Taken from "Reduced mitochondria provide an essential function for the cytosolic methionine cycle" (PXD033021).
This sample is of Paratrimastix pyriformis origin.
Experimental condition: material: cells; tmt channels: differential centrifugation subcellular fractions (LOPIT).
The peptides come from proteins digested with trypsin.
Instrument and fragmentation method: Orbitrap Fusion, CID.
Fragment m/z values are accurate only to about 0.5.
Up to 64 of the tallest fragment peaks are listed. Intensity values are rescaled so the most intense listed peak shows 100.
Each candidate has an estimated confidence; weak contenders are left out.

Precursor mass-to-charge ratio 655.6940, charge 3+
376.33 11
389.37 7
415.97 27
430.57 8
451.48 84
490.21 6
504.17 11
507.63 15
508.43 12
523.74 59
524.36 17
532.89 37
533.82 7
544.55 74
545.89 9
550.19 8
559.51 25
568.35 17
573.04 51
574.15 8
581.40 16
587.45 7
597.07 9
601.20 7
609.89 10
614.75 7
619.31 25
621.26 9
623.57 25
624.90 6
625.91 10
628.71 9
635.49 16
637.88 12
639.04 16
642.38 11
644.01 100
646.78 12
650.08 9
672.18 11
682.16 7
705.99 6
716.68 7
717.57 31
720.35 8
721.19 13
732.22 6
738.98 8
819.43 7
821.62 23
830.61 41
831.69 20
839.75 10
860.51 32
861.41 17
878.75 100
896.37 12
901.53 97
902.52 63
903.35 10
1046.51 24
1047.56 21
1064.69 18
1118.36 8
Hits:
1) [TMT6plex]-LFIGGLAWGTTDDTLR (prob. 99%)
PTMs: a TMT 6/10/11-plex tag on the N-terminus; Formula: C87[13C]4H142N21[15N]O26; Calculated monoisotopic mass: 1964.0570 Da; Precursor error: +1.6 ppm; Cleavages seen: 11 of 15; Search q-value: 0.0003; Protein match: RNA-binding protein (PAPYR_3612, A0ABQ8UN51); Taxon: Paratrimastix pyriformis; Neutral mass: 1964.060 Da; Residues the ladder does not order: L1-I3
Identified fragments: 389.37 -> y(3); 532.89 -> y(9)(2+); 544.55 -> b(8)(2+); 568.35 -> y(10)(2+); 573.04 -> b(9)(2+); 619.31 -> y(5); 623.57 -> b(10)(2+); 624.90 -> y(11)(2+); 650.08 -> precursor-H2O(3+); 682.16 -> y(13)(2+); 717.57 -> b(5); 720.35 -> y(6); 821.62 -> y(7); 830.61 -> b(6); 831.69 -> b(6) isotope; 839.75 -> b(14)(2+); 878.75 -> y(8); 896.37 -> b(15)(2+); 901.53 -> b(7); 902.52 -> b(7) isotope; 1064.69 -> y(9)